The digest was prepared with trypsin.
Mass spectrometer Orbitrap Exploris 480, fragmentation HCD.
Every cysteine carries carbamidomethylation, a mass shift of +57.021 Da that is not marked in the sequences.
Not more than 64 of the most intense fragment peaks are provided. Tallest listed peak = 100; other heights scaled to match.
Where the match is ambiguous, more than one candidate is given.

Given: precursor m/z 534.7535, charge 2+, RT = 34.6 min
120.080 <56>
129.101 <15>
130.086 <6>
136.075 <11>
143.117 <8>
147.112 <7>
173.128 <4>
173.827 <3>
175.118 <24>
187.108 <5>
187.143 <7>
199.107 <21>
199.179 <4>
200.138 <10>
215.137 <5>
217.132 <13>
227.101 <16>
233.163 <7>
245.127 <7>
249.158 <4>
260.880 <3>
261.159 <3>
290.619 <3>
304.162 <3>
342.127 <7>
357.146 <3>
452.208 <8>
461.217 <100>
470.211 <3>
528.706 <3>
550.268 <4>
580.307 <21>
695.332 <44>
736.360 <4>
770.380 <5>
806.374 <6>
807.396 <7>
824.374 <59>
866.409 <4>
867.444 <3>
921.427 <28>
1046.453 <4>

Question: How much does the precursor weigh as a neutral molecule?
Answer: From (m/z − 1.00728) × 2 we get 1067.492 Da.

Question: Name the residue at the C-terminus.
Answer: Arginine, i.e. R.

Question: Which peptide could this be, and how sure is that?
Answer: FPEDYLER (prob. 0.99)

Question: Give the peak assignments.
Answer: immonium F at 120.080, immonium Y at 136.075, y1 at 175.118, internal-PE-CO at 199.107, a2 at 217.132, internal-PE at 227.101, b2 at 245.127, y2 at 304.162, internal-PED at 342.127, y7-H2O^2 at 452.208, y7^2 at 461.217, y4 at 580.307, y5 at 695.332, y6 at 824.374, y7 at 921.427

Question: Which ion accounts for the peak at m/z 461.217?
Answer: What appears at m/z 461.217 is y7^2, namely the last 7 residues (PEDYLER), charge 2+.

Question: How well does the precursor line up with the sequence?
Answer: Computed m/z 534.7535, giving +0.1 ppm error.

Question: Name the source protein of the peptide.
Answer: phenylalanine--tRNA ligase (fars-1, Q9GYS8), residues 344 to 351.